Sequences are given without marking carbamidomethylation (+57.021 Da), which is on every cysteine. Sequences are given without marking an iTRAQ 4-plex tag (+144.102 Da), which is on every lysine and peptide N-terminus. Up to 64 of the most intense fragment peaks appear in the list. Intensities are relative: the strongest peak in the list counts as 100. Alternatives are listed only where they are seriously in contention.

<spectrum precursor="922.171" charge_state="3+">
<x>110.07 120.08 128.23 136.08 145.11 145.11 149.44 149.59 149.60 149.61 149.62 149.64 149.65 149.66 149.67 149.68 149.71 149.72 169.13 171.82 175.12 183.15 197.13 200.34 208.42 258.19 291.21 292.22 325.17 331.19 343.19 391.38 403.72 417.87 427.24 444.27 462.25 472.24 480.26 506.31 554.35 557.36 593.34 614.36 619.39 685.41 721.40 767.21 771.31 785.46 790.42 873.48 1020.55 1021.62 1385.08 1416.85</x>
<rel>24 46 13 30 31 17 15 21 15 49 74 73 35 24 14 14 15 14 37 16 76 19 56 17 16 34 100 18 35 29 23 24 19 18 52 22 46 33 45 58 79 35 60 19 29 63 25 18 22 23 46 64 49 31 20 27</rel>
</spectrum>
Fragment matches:
291.21	y_1 +K
506.31	y_3 +SQ
619.39	y_4 +I
331.19	b_1 +W
444.27	b_2 +I
557.36	b_3 +L
685.41	b_4 +Q
873.48	b_6 +MG
1020.55	b_7 +F
120.08	immonium F
145.11	cleaved tag
Putative peptide: WILQMGFPVITVNTNTGEISQK
Match confidence: very likely
Elemental formula: C120[13C]6H202N30[15N]2O35S | Taxon: Mus musculus | Observed mass: 2763.491 Da | Stretches of unproven order: M5-G6, P8-E18, S20-Q21

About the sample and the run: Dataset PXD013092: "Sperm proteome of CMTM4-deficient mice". Species: Mus musculus. The sample: material: sperm; itraq mix: Cmtm4 knockout and wild type. The proteins were cleaved with trypsin. Spectra were acquired on Q Exactive.